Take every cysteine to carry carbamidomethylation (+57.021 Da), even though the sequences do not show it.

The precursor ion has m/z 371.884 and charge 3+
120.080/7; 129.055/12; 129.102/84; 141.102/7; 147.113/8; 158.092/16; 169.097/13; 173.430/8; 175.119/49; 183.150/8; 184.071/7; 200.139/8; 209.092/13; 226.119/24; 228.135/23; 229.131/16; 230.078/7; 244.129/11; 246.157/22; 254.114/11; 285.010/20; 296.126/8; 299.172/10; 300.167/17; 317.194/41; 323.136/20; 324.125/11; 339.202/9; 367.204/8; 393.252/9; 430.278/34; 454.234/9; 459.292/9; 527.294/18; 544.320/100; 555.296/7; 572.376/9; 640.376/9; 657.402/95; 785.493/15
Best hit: VNDKLNLAAR
Conf.: 99%
Calculated mass: 1112.6302 Da; Bonds covered: 7 of 9; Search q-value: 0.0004; Species: Fusobacterium nucleatum
Interpreted peaks: 158.092 y1-NH3, 175.119 y1, 200.139 LN-CO internal, 228.135 LN internal, 229.131 y2-NH3, 230.078 ND internal, 244.129 DK internal, 246.157 y2, 299.172 NLA internal, 300.167 y3-NH3, 317.194 y3, 393.252 y7++, 430.278 y4, 527.294 y5-NH3, 544.320 y5, 640.376 y6-NH3, 657.402 y6, 785.493 y7

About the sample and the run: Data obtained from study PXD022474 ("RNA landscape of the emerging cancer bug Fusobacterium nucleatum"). Organism: Fusobacterium nucleatum subsp. nucleatum ATCC 23726. Digest: trypsin. Fragmentation was carried out by HCD, with Orbitrap Fusion as the instrument.